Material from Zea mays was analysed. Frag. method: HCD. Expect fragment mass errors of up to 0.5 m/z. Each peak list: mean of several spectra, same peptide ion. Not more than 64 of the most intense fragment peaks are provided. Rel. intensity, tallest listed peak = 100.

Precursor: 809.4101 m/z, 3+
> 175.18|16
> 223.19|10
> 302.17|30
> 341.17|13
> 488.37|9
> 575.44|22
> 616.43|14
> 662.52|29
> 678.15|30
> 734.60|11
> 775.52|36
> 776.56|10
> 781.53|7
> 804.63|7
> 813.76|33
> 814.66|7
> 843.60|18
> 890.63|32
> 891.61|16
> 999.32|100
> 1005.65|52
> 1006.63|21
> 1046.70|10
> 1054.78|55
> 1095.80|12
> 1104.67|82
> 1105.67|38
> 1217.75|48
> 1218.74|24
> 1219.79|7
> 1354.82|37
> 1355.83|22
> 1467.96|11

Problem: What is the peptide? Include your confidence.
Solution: DGEQGSLNGTLHIVDDLSSLSIR
ID confidence: confident, 99%
Could also be: n/a

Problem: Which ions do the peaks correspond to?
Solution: 175.18 (y1), 302.17 (b3), 488.37 (y4), 575.44 (y5), 662.52 (y6), 678.15 (y12^2), 734.60 (y13^2), 775.52 (y7), 776.56 (y7 M+1), 804.63 (y15-18^2), 813.76 (y15^2), 890.63 (y8), 891.61 (y8 M+1), 999.32 (y19^2), 1005.65 (y9), 1006.63 (y9 M+1), 1104.67 (y10), 1105.67 (y10 M+1), 1217.75 (y11), 1218.74 (y11 M+1), 1354.82 (y12), 1355.83 (y12 M+1), 1467.96 (y13)

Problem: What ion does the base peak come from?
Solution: The ion at m/z 999.32 is y19^2, corresponding to the last 19 residues (GSLNGTLHIVDDLSSLSIR), charge 2+.

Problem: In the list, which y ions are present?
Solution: y1, y4, y5, y6, y7, y8, y9, y10, y11, y12, y13, y15 and y19.

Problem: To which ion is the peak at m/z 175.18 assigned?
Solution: At m/z 175.18: y1, corresponding to the last residue (R), charge 1+.

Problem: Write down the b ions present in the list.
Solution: b3.